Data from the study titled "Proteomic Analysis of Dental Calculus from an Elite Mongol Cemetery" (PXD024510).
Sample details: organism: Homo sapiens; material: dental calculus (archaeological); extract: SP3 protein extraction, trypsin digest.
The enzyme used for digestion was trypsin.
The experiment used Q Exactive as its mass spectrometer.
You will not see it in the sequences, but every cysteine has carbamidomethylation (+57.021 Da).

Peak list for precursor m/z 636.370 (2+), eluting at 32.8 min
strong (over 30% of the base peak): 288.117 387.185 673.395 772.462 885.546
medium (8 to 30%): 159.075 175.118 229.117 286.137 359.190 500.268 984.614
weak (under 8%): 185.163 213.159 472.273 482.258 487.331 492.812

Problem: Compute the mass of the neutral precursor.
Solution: 1270.725 Da = 2 × (m/z − 1.00728).

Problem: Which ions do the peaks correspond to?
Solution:
159.075 b(2)
175.118 y(1)
185.163 internal VL-CO
213.159 internal VL
229.117 internal EV
286.137 internal GEV
288.117 b(3)
359.190 a(4)
387.185 b(4)
472.273 a(5)
482.258 b(5)-H2O
487.331 y(4)
492.812 y(9)²⁺
500.268 b(5)
673.395 y(6)
772.462 y(7)
885.546 y(8)
984.614 y(9)

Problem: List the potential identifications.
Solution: TGEVLVGEIAKR
Estimated probability: 99%

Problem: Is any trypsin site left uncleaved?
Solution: Total missed: 1 (after K11).

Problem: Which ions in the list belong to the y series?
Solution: y1, y4, y6, y7, y8 and y9.

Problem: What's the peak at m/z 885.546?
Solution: m/z 885.546 is assigned as y(8), that is, the last 8 residues (LVGEIAKR), charge 1+.

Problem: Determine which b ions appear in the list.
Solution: b2, b3, b4 and b5.